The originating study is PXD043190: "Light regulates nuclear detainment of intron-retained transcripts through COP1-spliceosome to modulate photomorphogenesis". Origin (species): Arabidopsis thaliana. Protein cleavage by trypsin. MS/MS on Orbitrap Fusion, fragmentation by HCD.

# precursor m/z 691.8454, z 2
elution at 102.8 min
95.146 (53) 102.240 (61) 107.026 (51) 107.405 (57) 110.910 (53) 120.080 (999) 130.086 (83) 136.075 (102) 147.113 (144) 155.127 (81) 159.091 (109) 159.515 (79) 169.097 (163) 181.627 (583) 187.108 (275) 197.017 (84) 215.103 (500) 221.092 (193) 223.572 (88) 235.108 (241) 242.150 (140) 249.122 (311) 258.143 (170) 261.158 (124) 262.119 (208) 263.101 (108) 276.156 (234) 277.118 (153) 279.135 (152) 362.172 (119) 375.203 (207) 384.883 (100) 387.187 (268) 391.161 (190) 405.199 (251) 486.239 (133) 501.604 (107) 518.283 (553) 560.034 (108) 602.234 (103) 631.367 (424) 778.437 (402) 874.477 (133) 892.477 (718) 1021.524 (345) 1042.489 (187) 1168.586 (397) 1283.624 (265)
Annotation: 120.080 (Imm-F), 130.086 (y1-NH3), 147.113 (y1), 187.108 (a2), 215.103 (b2), 235.108 (internal DF-CO), 249.122 (internal FE-CO), 258.143 (y2-H2O), 261.158 (internal FL), 262.119 (internal NF), 263.101 (internal DF), 276.156 (y2), 277.118 (internal FE), 362.172 (b3), 375.203 (internal NFL), 387.187 (y3-H2O), 391.161 (internal FEN), 405.199 (y3), 518.283 (y4), 631.367 (y5), 778.437 (y6), 874.477 (y7-H2O), 892.477 (y7), 1021.524 (y8), 1168.586 (y9), 1283.624 (y10)
Top candidate: VDFENFLLEEK (almost certain, 99%)
Modifications: none
Elemental formula: C64H95N13O21
Calculated mass: 1381.6765 Da
Intensity explained: 74%
Bonds covered: 10 of 10
Precursor neutral mass: 1381.676 Da
Order not shown by the fragments: none